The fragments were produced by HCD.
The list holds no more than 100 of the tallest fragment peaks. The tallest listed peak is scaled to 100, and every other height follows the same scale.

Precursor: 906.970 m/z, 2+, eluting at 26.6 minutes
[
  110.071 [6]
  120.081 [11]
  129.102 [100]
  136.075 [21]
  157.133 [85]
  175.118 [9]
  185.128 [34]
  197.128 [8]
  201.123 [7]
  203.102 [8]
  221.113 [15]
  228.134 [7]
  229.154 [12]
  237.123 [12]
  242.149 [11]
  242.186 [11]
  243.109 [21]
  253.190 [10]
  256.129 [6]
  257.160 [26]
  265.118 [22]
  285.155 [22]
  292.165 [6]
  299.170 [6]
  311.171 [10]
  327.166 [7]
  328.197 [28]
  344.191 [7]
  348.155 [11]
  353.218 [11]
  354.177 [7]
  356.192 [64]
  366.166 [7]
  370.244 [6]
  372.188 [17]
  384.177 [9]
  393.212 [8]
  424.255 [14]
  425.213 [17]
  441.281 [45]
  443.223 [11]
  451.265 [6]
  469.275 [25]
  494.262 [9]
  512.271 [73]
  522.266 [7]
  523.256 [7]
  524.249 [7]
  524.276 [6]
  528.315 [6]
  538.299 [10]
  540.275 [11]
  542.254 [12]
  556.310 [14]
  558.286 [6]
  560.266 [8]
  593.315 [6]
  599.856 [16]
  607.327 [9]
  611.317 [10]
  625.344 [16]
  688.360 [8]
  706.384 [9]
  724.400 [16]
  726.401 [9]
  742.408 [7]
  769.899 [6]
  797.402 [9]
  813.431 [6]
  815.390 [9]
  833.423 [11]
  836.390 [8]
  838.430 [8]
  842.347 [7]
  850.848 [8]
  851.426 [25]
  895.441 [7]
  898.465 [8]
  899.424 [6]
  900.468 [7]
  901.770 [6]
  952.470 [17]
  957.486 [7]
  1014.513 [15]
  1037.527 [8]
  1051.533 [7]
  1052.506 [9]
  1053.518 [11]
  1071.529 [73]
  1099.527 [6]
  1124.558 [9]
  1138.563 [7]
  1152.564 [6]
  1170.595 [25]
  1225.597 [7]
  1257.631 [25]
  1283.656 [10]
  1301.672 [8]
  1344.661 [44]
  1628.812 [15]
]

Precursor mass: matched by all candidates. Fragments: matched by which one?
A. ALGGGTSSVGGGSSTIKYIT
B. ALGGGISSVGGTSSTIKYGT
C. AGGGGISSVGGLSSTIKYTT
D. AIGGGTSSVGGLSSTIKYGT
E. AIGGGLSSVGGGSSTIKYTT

Answer: E (AIGGGLSSVGGGSSTIKYTT). Counting the matched b and y ions gives 5 for A, 14 for B, 9 for C, 6 for D and 21 for E.

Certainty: high, 99%
Identified fragments: a2 (157.133) | y4 (512.271) | y11 (1071.529) | b5 (356.192) | a6 (441.281) | y14 (1344.661) | b2 (185.128) | a5 (328.197) | b6 (469.275) | y12 (1170.595) | y13 (1257.631) | YT internal (265.118) | IGGG internal (285.155) | Y immonium (136.075) | b9-H2O (724.400) | y10 (1014.513) | y18 (1628.812) | y2 (221.113) | b7 (556.310) | YT-CO internal (237.123) | IK internal (242.186) | b3 (242.149) | y11-H2O (1053.518) | b16-H2O (1283.656) | b7-H2O (538.299) | b17-H2O++ (706.384) | y3 (384.177) | y6 (726.401) | y4-H2O (494.262) | y2-H2O (203.102) | b16 (1301.672) | KYT internal (393.212) | b9 (742.408) | IGG internal (228.134) | y3-H2O (366.166) | LS internal (201.123) | y9 (957.486) | y8 (900.468) | b4 (299.170) | KY internal (292.165) | a7 (528.315) | y7 (813.431) | b6-H2O (451.265)